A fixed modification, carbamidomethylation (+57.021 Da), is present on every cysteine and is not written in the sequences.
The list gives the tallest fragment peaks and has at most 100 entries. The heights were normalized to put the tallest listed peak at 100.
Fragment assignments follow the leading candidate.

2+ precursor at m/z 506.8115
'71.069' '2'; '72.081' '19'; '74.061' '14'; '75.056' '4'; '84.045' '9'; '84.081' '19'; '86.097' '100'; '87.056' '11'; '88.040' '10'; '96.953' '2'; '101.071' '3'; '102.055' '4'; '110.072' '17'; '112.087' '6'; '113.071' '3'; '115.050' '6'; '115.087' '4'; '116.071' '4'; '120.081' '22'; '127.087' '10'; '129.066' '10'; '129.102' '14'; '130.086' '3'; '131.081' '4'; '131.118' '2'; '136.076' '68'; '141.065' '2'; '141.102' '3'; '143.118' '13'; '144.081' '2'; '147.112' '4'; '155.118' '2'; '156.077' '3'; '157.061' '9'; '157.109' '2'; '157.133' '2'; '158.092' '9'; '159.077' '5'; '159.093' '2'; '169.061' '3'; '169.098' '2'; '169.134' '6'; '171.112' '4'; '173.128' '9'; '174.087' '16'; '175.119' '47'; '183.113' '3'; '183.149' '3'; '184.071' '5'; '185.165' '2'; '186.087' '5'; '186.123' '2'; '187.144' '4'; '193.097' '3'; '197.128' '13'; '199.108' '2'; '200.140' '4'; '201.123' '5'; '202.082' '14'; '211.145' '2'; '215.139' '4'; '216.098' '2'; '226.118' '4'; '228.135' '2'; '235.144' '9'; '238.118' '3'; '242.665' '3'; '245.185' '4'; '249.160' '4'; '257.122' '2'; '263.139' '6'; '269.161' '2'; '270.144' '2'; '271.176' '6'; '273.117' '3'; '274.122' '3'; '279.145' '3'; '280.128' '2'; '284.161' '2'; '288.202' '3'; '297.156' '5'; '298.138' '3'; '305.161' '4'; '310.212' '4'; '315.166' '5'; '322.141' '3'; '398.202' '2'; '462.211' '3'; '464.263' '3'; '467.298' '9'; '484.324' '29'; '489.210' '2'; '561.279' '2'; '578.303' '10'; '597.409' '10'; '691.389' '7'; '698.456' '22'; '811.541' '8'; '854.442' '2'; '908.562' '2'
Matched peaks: 175.119: y1+, 288.202: y2+, 484.324: y4+, 242.665: y4++, 597.409: y5+, 698.456: y6+, 811.541: y7+, 202.082: b2+, 315.166: b3+, 157.109: y1-H2O+, 158.092: y1-NH3+, 271.176: y2-NH3+, 467.298: y4-NH3+, 184.071: b2-H2O+, 297.156: b3-H2O+, 298.138: b3-NH3+, 398.202: b4-H2O+, 87.056: a1+, 174.087: a2+, 169.134: int PV-CO, 173.128: int SL-CO, 183.113: int SL-H2O, 183.149: int LP-CO, 187.144: int LT-CO, 197.128: int PV, 201.123: int SL, 211.145: int LP, 215.139: int LT, 310.212: int LPV, 72.081: Imm-V, 74.061: Imm-T, 86.097: Imm-L/I, 112.087: Imm-R-NH3
Best match: NSLTLPVLR 99%
Mods: none; Chemical formula: C45H81N13O13; Monoisotopic mass: 1011.6077 Da; Error: +0.8 ppm; Bond coverage: 6 of 8; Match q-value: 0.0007; Specificity: one end was not made by the enzyme

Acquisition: The protease used was trypsin. Fragmentation by HCD.